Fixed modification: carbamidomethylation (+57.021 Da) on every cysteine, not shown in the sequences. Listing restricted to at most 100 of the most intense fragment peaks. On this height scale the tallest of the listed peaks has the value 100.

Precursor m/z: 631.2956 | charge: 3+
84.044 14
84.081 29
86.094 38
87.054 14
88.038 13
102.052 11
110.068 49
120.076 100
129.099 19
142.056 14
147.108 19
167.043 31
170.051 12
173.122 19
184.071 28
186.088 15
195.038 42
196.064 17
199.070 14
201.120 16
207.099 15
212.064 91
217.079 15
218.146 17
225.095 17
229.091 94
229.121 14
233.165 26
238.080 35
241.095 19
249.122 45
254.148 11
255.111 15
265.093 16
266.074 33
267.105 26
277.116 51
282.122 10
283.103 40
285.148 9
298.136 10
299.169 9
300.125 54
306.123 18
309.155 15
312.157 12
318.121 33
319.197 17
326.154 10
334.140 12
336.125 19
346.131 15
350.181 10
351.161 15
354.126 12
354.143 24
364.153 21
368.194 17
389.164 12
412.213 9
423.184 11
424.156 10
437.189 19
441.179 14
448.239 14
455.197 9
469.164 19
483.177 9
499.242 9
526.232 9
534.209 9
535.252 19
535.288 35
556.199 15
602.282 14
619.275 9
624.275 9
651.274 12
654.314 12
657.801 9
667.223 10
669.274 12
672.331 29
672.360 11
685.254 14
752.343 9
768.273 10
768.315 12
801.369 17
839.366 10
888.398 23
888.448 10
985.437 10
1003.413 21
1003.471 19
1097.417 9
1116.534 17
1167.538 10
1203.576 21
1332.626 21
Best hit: NNALFESLDSEHSETAK
Match probability: 99%
Alternatives: none
Intensity explained: 35% | Cleavages seen: 11 of 16 | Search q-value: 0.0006 | Organism: Helicobacter pylori | Residues whose order the peaks leave open: L4-E6, H12-S13, A16-K17
Ion assignments: E-H2O immonium 84.044, K-NH3 immonium 84.081, L/I immonium 86.094, a1 87.054, D immonium 88.038, H immonium 110.068, y2-NH3 201.120, b2-NH3 212.064, y2 218.146, b2 229.091, b3-H2O 282.122, b3-NH3 283.103, internal-NAL 299.169, b3 300.125, y3 319.197, internal-SETA 389.164, y4 448.239, internal-DSEH 469.164, internal-EHSE 483.177, y11^2+ 602.282, y6-H2O 654.314, y12-H2O^2+ 657.801, y6 672.331, y7 801.369, y8 888.398, y9-H2O 985.437, y9 1003.413, y10 1116.534

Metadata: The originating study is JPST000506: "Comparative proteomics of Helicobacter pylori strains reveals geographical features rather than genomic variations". Recorded for this sample: organism: Helicobacter pylori. Proteolysis was carried out with trypsin.